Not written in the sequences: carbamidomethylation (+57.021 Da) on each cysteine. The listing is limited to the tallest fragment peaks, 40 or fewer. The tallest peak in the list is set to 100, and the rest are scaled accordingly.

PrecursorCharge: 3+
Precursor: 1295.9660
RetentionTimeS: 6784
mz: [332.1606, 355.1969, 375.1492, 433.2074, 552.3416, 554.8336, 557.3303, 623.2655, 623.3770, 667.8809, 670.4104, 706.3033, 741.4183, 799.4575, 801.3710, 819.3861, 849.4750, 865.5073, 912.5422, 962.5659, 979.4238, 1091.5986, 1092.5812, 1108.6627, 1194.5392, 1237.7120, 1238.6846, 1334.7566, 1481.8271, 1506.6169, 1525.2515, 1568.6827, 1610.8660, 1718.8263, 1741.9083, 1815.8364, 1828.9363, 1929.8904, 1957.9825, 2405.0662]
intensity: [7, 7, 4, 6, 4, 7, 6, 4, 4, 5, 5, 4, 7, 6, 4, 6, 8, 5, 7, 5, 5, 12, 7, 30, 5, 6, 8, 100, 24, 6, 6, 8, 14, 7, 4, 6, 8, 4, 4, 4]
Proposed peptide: FTTTGDTICDEQHPVILESMEFPEPVIELAIEPK
Confidence in the match: 99%
Runners-up: nothing close
Modifications: only the fixed ones
Formula: C173H269N39O58S2
Monoisotopic mass: 3884.8740 Da
Intensity explained: 83%
Backbone bonds with an ion: 17 of 33
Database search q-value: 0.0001
Neutral mass: 3884.876 Da
Peak assignments:
557.3303 → y5
670.4104 → y6
799.4575 → y7
912.5422 → y8
1108.6627 → y10
554.8336 → y10^2
1237.7120 → y11
1334.7566 → y12
667.8809 → y12^2
1481.8271 → y13
741.4183 → y13^2
1610.8660 → y14
1741.9083 → y15
1828.9363 → y16
1957.9825 → y17
1092.5812 → y19^2
1525.2515 → y26^2
623.2655 → b6
1506.6169 → b13
1815.8364 → b16
2405.0662 → b21
355.1969 → y3-H2O
332.1606 → b3-H2O
433.2074 → b4-H2O
706.3033 → b7-H2O
819.3861 → b8-H2O
979.4238 → b9-H2O
375.1492 → internal TTGD
552.3416 → internal PVILE
623.3770 → internal PVIELA

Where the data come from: Protein digestion was performed with trypsin.